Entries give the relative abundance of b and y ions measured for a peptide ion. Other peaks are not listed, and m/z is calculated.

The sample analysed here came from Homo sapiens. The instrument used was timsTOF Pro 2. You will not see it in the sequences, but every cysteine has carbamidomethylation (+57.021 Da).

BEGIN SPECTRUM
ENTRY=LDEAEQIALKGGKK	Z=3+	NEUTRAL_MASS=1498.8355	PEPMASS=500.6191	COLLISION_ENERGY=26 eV
229.118, 15 <b2>
332.229, 8 <y3>
358.161, 14 <b3>
389.251, 6 <y4>
407.779, 10 <y8²⁺>
429.198, 9 <b4>
471.808, 19 <y9²⁺>
517.346, 10 <y5>
536.330, 17 <y10²⁺>
558.241, 3 <b5>
571.848, 40 <y11²⁺>
584.814, 8 <b11²⁺>
630.430, 6 <y6>
636.370, 59 <y12²⁺>
686.299, 11 <b6>
693.883, 100 <y13²⁺>
701.467, 23 <y7>
799.383, 5 <b7>
814.551, 12 <y8>
870.420, 10 <b8>
942.609, 7 <y9>
1071.652, 11 <y10>
1142.689, 4 <y11>
END SPECTRUM

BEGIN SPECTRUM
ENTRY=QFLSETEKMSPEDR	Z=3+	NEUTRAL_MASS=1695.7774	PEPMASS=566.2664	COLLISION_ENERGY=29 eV
258.624, 12 <y4²⁺>
276.134, 10 <b2>
290.146, 23 <y2>
367.661, 15 <y6²⁺>
389.218, 4 <b3>
419.188, 8 <y3>
431.708, 13 <y7²⁺>
496.229, 15 <y8²⁺>
516.241, 100 <y4>
546.753, 15 <y9²⁺>
547.763, 14 <b9²⁺>
591.279, 21 <b10²⁺>
603.273, 77 <y5>
605.293, 3 <b5>
611.274, 25 <y10²⁺>
654.790, 88 <y11²⁺>
704.327, 20 <b12²⁺>
706.341, 11 <b6>
711.332, 61 <y12²⁺>
734.314, 63 <y6>
761.840, 11 <b13²⁺>
784.867, 11 <y13²⁺>
835.383, 12 <b7>
862.409, 25 <y7>
963.478, 12 <b8>
991.451, 4 <y8>
1092.499, 8 <y9>
1094.519, 14 <b9>
1221.542, 8 <y10>
1308.574, 4 <y11>
END SPECTRUM

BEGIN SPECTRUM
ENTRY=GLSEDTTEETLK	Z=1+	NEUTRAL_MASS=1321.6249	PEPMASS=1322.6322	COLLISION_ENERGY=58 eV
490.287, 81 <y4>
603.262, 17 <b6>
720.377, 69 <y6>
821.425, 100 <y7>
833.352, 66 <b8>
936.452, 41 <y8>
962.395, 41 <b9>
1063.443, 78 <b10>
1152.527, 71 <y10>
1176.527, 69 <b11>
1265.611, 34 <y11>
END SPECTRUM

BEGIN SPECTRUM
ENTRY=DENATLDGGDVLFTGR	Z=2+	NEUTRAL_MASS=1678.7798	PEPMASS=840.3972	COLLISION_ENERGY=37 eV
232.140, 26 <y2>
245.077, 25 <b2>
333.188, 25 <y3>
359.120, 36 <b3>
430.157, 100 <b4>
480.257, 22 <y4>
531.205, 53 <b5>
593.341, 57 <y5>
644.289, 23 <b6>
692.409, 22 <y6>
759.316, 39 <b7>
807.436, 17 <y7>
816.337, 19 <b8>
864.457, 15 <y8>
873.358, 10 <b9>
921.479, 49 <y9>
988.385, 11 <b10>
1036.506, 67 <y10>
1087.454, 20 <b11>
1149.590, 18 <y11>
1200.538, 19 <b12>
1250.638, 9 <y12>
1321.675, 16 <y13>
1347.606, 9 <b13>
END SPECTRUM

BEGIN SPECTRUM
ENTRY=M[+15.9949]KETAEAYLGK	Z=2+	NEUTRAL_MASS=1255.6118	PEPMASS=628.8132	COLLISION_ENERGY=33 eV
204.134, 38 <y2>
276.138, 100 <b2>
317.218, 60 <y3>
405.180, 74 <b3>
480.282, 49 <y4>
506.228, 63 <b4>
551.319, 42 <y5>
577.265, 64 <b5>
680.361, 54 <y6>
706.308, 50 <b6>
751.398, 32 <y7>
777.345, 58 <b7>
852.446, 70 <y8>
940.408, 9 <b8>
981.489, 74 <y9>
1053.492, 67 <b9>
1110.514, 41 <b10>
END SPECTRUM

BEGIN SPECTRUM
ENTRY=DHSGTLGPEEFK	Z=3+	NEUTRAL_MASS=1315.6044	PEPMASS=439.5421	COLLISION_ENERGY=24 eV
253.093, 50 <b2>
294.181, 8 <y2>
306.143, 81 <b6²⁺>
325.163, 66 <y5²⁺>
340.125, 35 <b3>
353.674, 80 <y6²⁺>
410.216, 23 <y7²⁺>
498.194, 100 <b5>
552.266, 58 <y4>
611.278, 42 <b6>
649.319, 82 <y5>
668.300, 41 <b7>
706.341, 56 <y6>
END SPECTRUM

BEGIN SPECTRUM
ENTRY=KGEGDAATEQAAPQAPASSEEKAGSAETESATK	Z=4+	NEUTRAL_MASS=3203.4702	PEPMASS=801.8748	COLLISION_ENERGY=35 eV
418.703, 57 <y8²⁺>
487.215, 59 <b5>
494.223, 71 <b10²⁺>
529.741, 73 <b11²⁺>
558.252, 43 <b6>
565.260, 66 <b12²⁺>
629.289, 45 <b7>
677.815, 39 <b14²⁺>
713.334, 24 <b15²⁺>
730.337, 46 <b8>
765.362, 29 <y7>
859.379, 67 <b9>
890.416, 80 <y18²⁺>
925.934, 70 <y19²⁺>
987.438, 45 <b10>
1038.490, 100 <y21²⁺>
1051.490, 19 <y11>
1058.475, 56 <b11>
1074.009, 55 <y22²⁺>
1109.527, 49 <y23²⁺>
1129.512, 52 <b12>
1173.556, 66 <y24²⁺>
1179.585, 20 <y12>
1308.628, 45 <y13>
END SPECTRUM

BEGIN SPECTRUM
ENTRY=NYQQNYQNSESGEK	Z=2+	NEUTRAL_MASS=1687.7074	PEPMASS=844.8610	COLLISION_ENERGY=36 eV
278.114, 34 <b2>
333.177, 34 <y3>
406.172, 100 <b3>
420.209, 58 <y4>
534.231, 45 <b4>
549.251, 30 <y5>
636.284, 69 <y6>
648.274, 41 <b5>
750.326, 67 <y7>
811.337, 77 <b6>
878.385, 50 <y8>
939.396, 24 <b7>
1041.448, 40 <y9>
1053.438, 16 <b8>
1140.470, 8 <b9>
1155.491, 39 <y10>
1269.513, 24 <b10>
1283.550, 30 <y11>
1411.608, 53 <y12>
1542.609, 23 <b13>
END SPECTRUM

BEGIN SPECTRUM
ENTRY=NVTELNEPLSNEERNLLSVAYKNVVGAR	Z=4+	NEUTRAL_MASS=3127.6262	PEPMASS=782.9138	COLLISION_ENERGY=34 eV
214.119, 84 <b2>
557.293, 100 <b5>
671.336, 86 <b6>
743.452, 38 <y7>
897.431, 38 <b8>
906.516, 41 <y8>
1076.621, 16 <y10>
END SPECTRUM

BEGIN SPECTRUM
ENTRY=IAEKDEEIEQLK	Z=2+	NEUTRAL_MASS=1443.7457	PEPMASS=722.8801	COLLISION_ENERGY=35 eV
260.197, 70 <y2>
314.171, 64 <b3>
388.255, 68 <y3>
517.298, 45 <y4>
557.293, 27 <b5>
630.382, 85 <y5>
686.336, 62 <b6>
759.425, 30 <y6>
815.378, 14 <b7>
888.467, 78 <y7>
928.462, 58 <b8>
1003.494, 100 <y8>
1057.505, 65 <b9>
1131.589, 58 <y9>
1185.563, 69 <b10>
1260.632, 27 <y10>
1298.647, 49 <b11>
1331.669, 57 <y11>
END SPECTRUM

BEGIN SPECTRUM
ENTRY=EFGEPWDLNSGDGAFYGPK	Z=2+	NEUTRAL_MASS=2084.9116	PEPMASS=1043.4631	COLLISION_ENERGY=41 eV
301.187, 57 <y3>
334.140, 78 <b3>
463.182, 81 <b4>
464.250, 47 <y4>
560.235, 79 <b5>
611.319, 57 <y5>
682.356, 14 <y6>
739.377, 53 <y7>
746.314, 54 <b6>
861.341, 56 <b7>
911.426, 46 <y9>
974.425, 64 <b8>
998.458, 71 <y10>
1112.501, 82 <y11>
1225.585, 29 <y12>
1340.612, 100 <y13>
1347.549, 62 <b12>
END SPECTRUM

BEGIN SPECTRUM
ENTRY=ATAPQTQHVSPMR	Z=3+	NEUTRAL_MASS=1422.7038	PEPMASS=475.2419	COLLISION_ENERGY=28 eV
306.159, 4 <y2>
363.689, 8 <y6²⁺>
403.212, 10 <y3>
418.206, 9 <b8²⁺>
427.719, 4 <y7²⁺>
469.241, 5 <b5>
478.243, 9 <y8²⁺>
490.244, 50 <y4>
511.257, 3 <b10²⁺>
542.272, 11 <y9²⁺>
570.288, 2 <b6>
589.313, 50 <y5>
590.798, 100 <y10²⁺>
626.317, 67 <y11²⁺>
676.841, 8 <y12²⁺>
726.372, 42 <y6>
854.430, 14 <y7>
934.474, 1 <b9>
955.478, 19 <y8>
1083.536, 6 <y9>
1180.589, 5 <y10>
END SPECTRUM